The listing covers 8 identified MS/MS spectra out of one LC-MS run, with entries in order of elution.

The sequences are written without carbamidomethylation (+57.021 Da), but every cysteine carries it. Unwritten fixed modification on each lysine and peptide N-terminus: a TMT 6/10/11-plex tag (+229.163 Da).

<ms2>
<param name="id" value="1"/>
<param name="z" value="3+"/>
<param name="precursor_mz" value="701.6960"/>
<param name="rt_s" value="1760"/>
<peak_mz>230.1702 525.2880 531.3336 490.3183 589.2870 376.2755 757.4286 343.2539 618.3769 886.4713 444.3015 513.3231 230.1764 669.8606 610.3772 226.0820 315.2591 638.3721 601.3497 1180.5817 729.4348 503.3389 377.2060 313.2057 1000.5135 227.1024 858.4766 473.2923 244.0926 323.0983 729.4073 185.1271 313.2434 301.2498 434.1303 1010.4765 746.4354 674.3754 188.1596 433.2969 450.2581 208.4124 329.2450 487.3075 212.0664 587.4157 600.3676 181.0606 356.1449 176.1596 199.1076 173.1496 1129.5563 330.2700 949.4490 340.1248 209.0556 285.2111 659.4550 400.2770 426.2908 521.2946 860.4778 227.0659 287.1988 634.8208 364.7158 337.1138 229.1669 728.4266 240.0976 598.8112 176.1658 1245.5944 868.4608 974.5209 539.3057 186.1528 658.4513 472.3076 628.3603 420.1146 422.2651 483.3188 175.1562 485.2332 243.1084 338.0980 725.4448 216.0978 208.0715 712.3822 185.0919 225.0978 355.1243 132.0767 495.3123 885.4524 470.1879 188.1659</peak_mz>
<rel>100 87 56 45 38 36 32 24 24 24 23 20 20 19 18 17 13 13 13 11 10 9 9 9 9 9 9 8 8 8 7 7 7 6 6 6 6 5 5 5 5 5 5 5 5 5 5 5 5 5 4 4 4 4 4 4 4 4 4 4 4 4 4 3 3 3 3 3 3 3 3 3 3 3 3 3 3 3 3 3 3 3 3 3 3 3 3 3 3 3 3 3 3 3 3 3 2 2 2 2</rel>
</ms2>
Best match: ITSPEENENNQQNK
Match confidence: 99%
Other possibilities: -
Molecular formula: C81[13C]8H145N23[15N]2O33
Mass error: +0.8 ppm
Protein's organism: Homo sapiens
Fragment matches: 230.1702 tag ion | 315.2591 a1 | 343.2539 b1 | 356.1449 int(PEE) | 376.2755 y1 | 426.2908 b2-H2O | 444.3015 b2 | 470.1879 int(PEEN) | 472.3076 y2-H2O | 473.2923 y2-NH3 | 490.3183 y2 | 503.3389 a3 | 513.3231 b3-H2O | 531.3336 b3 | 600.3676 y3-H2O | 601.3497 y3-NH3 | 610.3772 b4-H2O | 618.3769 y3 | 728.4266 y4-H2O | 729.4073 y4-NH3 | 729.4348 a5 | 746.4354 y4 | 757.4286 b5 | 858.4766 a6 | 860.4778 y5 | 868.4608 b6-H2O | 886.4713 b6 | 974.5209 y6 | 1000.5135 b7 | 1129.5563 b8

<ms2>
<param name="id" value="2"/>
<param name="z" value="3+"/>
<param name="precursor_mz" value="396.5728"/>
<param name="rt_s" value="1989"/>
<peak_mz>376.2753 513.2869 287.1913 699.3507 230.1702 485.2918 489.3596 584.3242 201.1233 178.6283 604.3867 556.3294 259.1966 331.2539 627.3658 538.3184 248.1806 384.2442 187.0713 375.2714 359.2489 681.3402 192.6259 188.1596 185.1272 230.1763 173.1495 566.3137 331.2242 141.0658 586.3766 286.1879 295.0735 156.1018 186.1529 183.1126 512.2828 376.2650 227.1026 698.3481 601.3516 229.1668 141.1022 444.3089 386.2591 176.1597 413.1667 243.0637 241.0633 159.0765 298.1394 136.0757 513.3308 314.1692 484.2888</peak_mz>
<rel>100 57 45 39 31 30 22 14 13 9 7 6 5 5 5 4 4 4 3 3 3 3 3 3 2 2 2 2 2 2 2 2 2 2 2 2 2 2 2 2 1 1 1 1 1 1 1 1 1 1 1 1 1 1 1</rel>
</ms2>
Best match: GPEADIK
Match confidence: 99%
Other possibilities: -
Molecular formula: C47[13C]8H92N10[15N]2O16
Mass error: +0.2 ppm
Protein's organism: Homo sapiens
Fragment matches: 159.0765 int(AD-CO) | 187.0713 int(AD) | 227.1026 int(PE) | 230.1702 tag ion | 259.1966 a1 | 287.1913 b1 | 298.1394 int(PEA) | 359.2489 y1-NH3 | 376.2753 y1 | 384.2442 b2 | 413.1667 int(PEAD) | 485.2918 a3 | 489.3596 y2 | 513.2869 b3 | 556.3294 a4 | 566.3137 b4-H2O | 584.3242 b4 | 586.3766 y3-H2O | 604.3867 y3 | 681.3402 b5-H2O | 699.3507 b5

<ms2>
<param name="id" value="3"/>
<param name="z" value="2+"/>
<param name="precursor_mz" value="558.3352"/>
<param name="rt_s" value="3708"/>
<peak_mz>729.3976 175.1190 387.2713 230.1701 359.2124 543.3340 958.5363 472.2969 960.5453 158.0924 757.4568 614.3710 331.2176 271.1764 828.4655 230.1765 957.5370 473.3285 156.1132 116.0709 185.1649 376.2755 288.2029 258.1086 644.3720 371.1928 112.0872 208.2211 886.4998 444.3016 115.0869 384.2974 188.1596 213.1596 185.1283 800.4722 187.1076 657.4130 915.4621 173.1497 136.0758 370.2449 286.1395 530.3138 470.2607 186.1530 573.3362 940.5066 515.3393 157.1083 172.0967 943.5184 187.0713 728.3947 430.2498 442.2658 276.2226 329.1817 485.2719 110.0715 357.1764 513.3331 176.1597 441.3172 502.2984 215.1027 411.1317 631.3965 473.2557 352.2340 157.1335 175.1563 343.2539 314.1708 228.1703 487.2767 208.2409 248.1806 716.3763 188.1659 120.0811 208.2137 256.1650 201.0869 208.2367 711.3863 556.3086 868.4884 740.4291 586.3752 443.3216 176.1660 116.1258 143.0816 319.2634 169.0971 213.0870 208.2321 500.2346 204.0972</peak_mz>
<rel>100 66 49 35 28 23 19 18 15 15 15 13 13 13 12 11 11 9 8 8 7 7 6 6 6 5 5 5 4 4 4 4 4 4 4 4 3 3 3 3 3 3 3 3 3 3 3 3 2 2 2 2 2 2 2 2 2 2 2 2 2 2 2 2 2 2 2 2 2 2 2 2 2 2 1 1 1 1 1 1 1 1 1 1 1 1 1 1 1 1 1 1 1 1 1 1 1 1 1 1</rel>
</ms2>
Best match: ELAADVLR
Match confidence: 99%
Other possibilities: -
Molecular formula: C46[13C]4H87N12[15N]O15
Mass error: +0.8 ppm
Protein's organism: Homo sapiens
Fragment matches: 112.0872 immonium R-NH3 | 115.0869 int(AA-CO) | 143.0816 int(AA) | 157.1083 y1-H2O | 157.1335 int(LA-CO) | 158.0924 y1-NH3 | 175.1190 y1 | 185.1283 int(LA) | 185.1649 int(VL-CO) | 187.0713 int(AD) | 187.1076 int(DV-CO) | 213.1596 int(VL) | 215.1027 int(DV) | 230.1701 tag ion | 256.1650 int(LAA) | 258.1086 int(AAD) | 271.1764 y2-NH3 | 286.1395 int(ADV) | 288.2029 y2 | 331.2176 a1 | 357.1764 int(AADV) | 359.2124 b1 | 370.2449 y3-NH3 | 371.1928 int(LAAD) | 387.2713 y3 | 444.3016 a2 | 472.2969 b2 | 485.2719 y4-NH3 | 502.2984 y4 | 515.3393 a3 | 543.3340 b3 | 556.3086 y5-NH3 | 573.3362 y5 | 586.3752 a4 | 614.3710 b4 | 644.3720 y6 | 711.3863 b5-H2O | 729.3976 b5 | 740.4291 y7-NH3 | 757.4568 y7 | 800.4722 a6 | 828.4655 b6

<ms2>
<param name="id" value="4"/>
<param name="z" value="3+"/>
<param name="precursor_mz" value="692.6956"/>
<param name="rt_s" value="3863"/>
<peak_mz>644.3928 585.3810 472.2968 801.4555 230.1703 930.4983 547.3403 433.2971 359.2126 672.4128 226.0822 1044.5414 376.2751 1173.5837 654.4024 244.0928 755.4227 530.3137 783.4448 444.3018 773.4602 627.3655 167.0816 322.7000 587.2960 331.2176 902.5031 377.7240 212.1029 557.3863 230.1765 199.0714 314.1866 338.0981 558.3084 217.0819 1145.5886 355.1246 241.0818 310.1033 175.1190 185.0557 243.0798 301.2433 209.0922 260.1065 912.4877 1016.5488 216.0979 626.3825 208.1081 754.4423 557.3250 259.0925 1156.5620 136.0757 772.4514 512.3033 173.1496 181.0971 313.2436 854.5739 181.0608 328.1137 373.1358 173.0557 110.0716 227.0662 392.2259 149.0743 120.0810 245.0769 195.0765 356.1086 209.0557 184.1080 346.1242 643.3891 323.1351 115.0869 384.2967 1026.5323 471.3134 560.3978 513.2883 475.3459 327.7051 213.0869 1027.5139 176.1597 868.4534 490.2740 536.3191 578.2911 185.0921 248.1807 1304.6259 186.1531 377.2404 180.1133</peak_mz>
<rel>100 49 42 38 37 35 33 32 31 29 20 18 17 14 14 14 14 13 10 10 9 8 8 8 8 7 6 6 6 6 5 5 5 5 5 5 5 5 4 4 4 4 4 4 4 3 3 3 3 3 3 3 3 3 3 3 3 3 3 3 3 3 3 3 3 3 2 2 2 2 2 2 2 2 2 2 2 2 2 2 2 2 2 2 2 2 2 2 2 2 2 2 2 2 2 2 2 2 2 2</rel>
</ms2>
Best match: EILSEENEMQPNGK
Match confidence: 99%
Other possibilities: -
Molecular formula: C82[13C]8H148N20[15N]2O31S
Mass error: +1.9 ppm
Protein's organism: Homo sapiens
Fragment matches: 184.1080 int(PN-CO) | 199.0714 int(SE-H2O) | 212.1029 int(PN) | 216.0979 int(EN-CO) | 217.0819 int(SE) | 226.0822 int(EN-H2O) | 230.1703 tag ion | 241.0818 int(EE-H2O) | 244.0928 int(EN) | 259.0925 int(EE) | 260.1065 int(MQ) | 314.1866 y4-NH3(2+) | 322.7000 y4(2+) | 328.1137 int(SEE-H2O) | 331.2176 a1 | 346.1242 int(SEE) | 355.1246 int(EEN-H2O) | 359.2126 b1 | 373.1358 int(EEN) | 376.2751 y1 | 433.2971 y2 | 444.3018 a2 | 472.2968 b2 | 530.3137 y3-NH3 | 547.3403 y3 | 557.3863 a3 | 585.3810 b3 | 626.3825 y4-H2O | 627.3655 y4-NH3 | 644.3928 y4 | 654.4024 b4-H2O | 672.4128 b4 | 755.4227 y5-NH3 | 772.4514 y5 | 773.4602 a5 | 783.4448 b5-H2O | 801.4555 b5 | 902.5031 a6 | 912.4877 b6-H2O | 930.4983 b6 | 1016.5488 a7 | 1026.5323 b7-H2O | 1027.5139 b7-NH3 | 1044.5414 b7 | 1145.5886 a8 | 1156.5620 b8-NH3 | 1173.5837 b8 | 1304.6259 b9

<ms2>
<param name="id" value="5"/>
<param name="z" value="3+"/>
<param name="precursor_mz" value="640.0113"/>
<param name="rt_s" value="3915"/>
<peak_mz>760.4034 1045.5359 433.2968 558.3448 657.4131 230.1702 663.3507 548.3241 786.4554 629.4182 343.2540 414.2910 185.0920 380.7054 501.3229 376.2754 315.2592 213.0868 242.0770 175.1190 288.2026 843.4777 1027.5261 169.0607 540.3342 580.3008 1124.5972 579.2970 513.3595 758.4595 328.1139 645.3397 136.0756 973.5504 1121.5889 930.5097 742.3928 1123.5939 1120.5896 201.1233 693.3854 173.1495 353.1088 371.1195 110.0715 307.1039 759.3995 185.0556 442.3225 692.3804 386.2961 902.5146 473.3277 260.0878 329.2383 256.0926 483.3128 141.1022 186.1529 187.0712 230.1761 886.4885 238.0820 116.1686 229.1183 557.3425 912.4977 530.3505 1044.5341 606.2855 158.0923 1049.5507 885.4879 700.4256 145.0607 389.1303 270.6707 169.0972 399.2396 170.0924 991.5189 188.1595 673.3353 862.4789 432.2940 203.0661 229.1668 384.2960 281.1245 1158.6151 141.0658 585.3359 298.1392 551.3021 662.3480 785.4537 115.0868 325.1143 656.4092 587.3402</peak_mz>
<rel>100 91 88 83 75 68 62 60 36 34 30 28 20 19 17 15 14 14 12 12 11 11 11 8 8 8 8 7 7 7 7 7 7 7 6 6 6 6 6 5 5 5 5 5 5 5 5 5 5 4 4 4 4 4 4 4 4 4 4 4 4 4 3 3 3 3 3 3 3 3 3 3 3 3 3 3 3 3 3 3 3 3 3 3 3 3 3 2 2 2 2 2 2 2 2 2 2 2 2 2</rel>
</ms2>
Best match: LASGVEGSDIPDDGK
Match confidence: 99%
Other possibilities: -
Molecular formula: C76[13C]8H138N18[15N]2O30
Mass error: +1.2 ppm
Protein's organism: Homo sapiens
Fragment matches: 145.0607 int(SG) | 169.0607 int(EG-H2O) | 185.0556 int(SD-H2O) | 185.0920 int(PD-CO) | 187.0712 int(EG) | 201.1233 int(VE-CO) | 203.0661 int(SD) | 213.0868 int(PD) | 229.1183 int(VE) | 230.1702 tag ion | 242.0770 int(GSD-H2O) | 260.0878 int(GSD) | 315.2592 a1 | 328.1139 int(PDD) | 343.2540 b1 | 376.2754 y1 | 380.7054 y5(2+) | 386.2961 a2 | 389.1303 int(EGSD) | 414.2910 b2 | 433.2968 y2 | 473.3277 a3 | 483.3128 b3-H2O | 501.3229 b3 | 530.3505 a4 | 540.3342 b4-H2O | 548.3241 y3 | 558.3448 b4 | 629.4182 a5 | 645.3397 y4-H2O | 657.4131 b5 | 663.3507 y4 | 742.3928 y5-H2O | 758.4595 a6 | 760.4034 y5 | 786.4554 b6 | 843.4777 b7 | 902.5146 a8 | 912.4977 b8-H2O | 930.5097 b8 | 1027.5261 b9-H2O | 1045.5359 b9 | 1158.6151 b10

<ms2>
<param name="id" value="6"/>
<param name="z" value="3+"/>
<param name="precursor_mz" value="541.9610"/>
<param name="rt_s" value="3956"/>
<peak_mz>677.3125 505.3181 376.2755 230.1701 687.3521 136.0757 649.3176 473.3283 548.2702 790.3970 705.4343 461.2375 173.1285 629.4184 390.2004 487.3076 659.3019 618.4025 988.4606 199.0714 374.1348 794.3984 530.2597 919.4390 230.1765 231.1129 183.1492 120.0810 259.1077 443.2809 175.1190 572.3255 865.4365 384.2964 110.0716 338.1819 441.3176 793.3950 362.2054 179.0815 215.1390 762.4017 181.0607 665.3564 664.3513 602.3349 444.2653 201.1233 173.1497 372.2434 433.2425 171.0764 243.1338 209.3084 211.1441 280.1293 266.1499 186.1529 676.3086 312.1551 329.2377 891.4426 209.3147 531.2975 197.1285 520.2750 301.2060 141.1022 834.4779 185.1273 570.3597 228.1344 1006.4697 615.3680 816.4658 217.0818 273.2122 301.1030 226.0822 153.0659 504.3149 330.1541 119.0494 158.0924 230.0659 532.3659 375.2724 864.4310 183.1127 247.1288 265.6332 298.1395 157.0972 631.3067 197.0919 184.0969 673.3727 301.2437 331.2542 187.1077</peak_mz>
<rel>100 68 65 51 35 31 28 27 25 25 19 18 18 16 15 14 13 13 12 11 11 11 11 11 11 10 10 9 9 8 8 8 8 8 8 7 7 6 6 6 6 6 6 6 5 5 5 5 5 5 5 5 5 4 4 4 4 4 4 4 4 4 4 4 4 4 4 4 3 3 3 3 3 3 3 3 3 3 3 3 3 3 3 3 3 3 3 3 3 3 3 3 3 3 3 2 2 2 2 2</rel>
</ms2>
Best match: CASELESLEK
Match confidence: 99%
Other possibilities: -
Molecular formula: C63[13C]8H120N14[15N]2O24S
Mass error: +1.3 ppm
Protein's organism: Homo sapiens
Fragment matches: 173.1285 int(SL-CO) | 183.1127 int(SL-H2O) | 199.0714 int(SE-H2O) | 201.1233 int(SL) | 215.1390 int(EL-CO) | 217.0818 int(SE) | 230.1701 tag ion | 243.1338 int(EL) | 362.2054 a1 | 376.2755 y1 | 390.2004 b1 | 433.2425 a2 | 461.2375 b2 | 487.3076 y2-H2O | 505.3181 y2 | 520.2750 a3 | 530.2597 b3-H2O | 548.2702 b3 | 618.4025 y3 | 649.3176 a4 | 659.3019 b4-H2O | 677.3125 b4 | 705.4343 y4 | 762.4017 a5 | 790.3970 b5 | 816.4658 y5-H2O | 834.4779 y5 | 891.4426 a6 | 919.4390 b6 | 988.4606 b7-H2O | 1006.4697 b7

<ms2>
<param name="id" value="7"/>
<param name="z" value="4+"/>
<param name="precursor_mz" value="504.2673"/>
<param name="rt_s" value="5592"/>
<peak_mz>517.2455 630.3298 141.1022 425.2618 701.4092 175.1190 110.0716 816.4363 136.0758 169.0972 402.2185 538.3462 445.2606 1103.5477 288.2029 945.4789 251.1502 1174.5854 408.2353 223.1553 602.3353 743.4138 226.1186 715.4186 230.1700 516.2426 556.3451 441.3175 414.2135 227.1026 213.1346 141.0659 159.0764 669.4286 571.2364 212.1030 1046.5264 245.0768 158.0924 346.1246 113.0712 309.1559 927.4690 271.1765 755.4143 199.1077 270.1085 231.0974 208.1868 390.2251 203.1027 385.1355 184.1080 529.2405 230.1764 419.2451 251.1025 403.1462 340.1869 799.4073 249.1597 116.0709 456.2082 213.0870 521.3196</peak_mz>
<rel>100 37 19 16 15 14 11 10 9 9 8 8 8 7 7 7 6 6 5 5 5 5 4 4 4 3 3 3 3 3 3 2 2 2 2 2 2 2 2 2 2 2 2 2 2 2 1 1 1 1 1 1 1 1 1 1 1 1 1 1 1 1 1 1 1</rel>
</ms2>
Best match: GDDLLPAGTEDYIHIR
Match confidence: 99%
Other possibilities: -
Molecular formula: C86[13C]4H141N22[15N]O29
Mass error: +1.5 ppm
Fragment matches: 110.0716 immonium H | 136.0758 immonium Y | 141.0659 int(GT-H2O) | 141.1022 int(PA-CO) | 158.0924 y1-NH3 | 159.0764 int(GT) | 169.0972 int(PA) | 175.1190 y1 | 203.1027 int(TE-CO) | 213.0870 int(TE-H2O) | 213.1346 y3(2+) | 223.1553 int(IH-CO) | 226.1186 int(PAG) | 230.1700 tag ion | 231.0974 int(TE) | 245.0768 int(ED) | 251.1502 int(IH) | 271.1765 y2-NH3 | 288.2029 y2 | 346.1246 int(TED) | 402.2185 b2 | 403.1462 int(GTED) | 408.2353 y3-NH3 | 414.2135 int(YIH) | 425.2618 y3 | 456.2082 int(PAGTE) | 517.2455 b3 | 521.3196 y4-NH3 | 529.2405 int(DYIH) | 538.3462 y4 | 571.2364 int(PAGTED) | 602.3353 a4 | 630.3298 b4 | 701.4092 y5 | 715.4186 a5 | 743.4138 b5 | 799.4073 y6-NH3 | 816.4363 y6 | 927.4690 y7-H2O | 945.4789 y7 | 1046.5264 y8 | 1103.5477 y9 | 1174.5854 y10

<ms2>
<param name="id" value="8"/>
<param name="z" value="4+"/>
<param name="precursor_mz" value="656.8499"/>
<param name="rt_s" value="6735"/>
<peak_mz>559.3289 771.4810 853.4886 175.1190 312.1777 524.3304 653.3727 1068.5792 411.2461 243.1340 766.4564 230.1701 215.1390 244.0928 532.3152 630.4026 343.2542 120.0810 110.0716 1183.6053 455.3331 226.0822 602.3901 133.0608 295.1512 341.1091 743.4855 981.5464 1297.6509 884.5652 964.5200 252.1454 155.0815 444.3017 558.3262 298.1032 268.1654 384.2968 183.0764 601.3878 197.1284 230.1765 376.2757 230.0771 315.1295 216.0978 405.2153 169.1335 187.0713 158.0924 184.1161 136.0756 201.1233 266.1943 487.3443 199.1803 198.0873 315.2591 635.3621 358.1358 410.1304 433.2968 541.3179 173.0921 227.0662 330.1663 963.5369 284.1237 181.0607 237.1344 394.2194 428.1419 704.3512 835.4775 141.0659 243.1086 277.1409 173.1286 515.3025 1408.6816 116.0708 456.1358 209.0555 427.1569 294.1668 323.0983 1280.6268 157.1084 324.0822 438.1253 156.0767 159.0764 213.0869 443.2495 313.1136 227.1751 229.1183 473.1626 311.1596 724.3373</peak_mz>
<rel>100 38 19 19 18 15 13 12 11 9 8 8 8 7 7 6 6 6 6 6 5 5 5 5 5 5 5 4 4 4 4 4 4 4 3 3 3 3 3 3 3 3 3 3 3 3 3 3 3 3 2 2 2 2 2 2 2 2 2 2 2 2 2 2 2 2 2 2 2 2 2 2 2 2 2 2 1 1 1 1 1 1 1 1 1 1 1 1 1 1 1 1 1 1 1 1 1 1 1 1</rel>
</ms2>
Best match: LTDVILEADQNDSQSLELVHR
Match confidence: 99%
Other possibilities: -
Molecular formula: C109[13C]4H187N30[15N]O40
Mass error: +1.9 ppm
Protein's organism: Homo sapiens
Fragment matches: 110.0716 immonium H | 157.1084 y1-H2O | 158.0924 y1-NH3 | 159.0764 int(AD-CO) | 173.1286 int(SL-CO) | 175.1190 y1 | 187.0713 int(AD) | 198.0873 int(SQ-H2O) | 199.1803 int(IL-CO) | 201.1233 int(SL) | 215.1390 int(LE-CO) | 216.0978 int(SQ) | 227.1751 int(IL) | 230.0771 int(ND) | 230.1701 tag ion | 237.1344 int(VH) | 243.1086 int(QN) | 243.1340 int(LE) | 244.0928 int(DQ) | 294.1668 y2-H2O | 295.1512 y2-NH3 | 312.1777 y2 | 315.1295 int(ADQ) | 315.2591 a1 | 330.1663 int(SLE) | 343.2542 b1 | 358.1358 int(DQN) | 394.2194 y3-NH3 | 411.2461 y3 | 443.2495 int(SLEL) | 444.3017 b2 | 473.1626 int(DQND) | 524.3304 y4 | 541.3179 b3-H2O | 559.3289 b3 | 635.3621 y5-H2O | 653.3727 y5 | 704.3512 y12-H2O(2+) | 743.4855 a5 | 766.4564 y6 | 771.4810 b5 | 835.4775 y7-H2O | 853.4886 y7 | 884.5652 b6 | 963.5369 y8-H2O | 964.5200 y8-NH3 | 981.5464 y8 | 1068.5792 y9 | 1183.6053 y10 | 1280.6268 y11-NH3 | 1297.6509 y11 | 1408.6816 y12-NH3

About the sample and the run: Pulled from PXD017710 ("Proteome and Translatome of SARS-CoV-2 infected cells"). The origin of the sample is Homo sapiens. Experimental condition: run type: fraction series; material: cells; fraction: 2. Protease for the digest: trypsin. The instrument in this experiment was Q Exactive HF; ions were fragmented by HCD.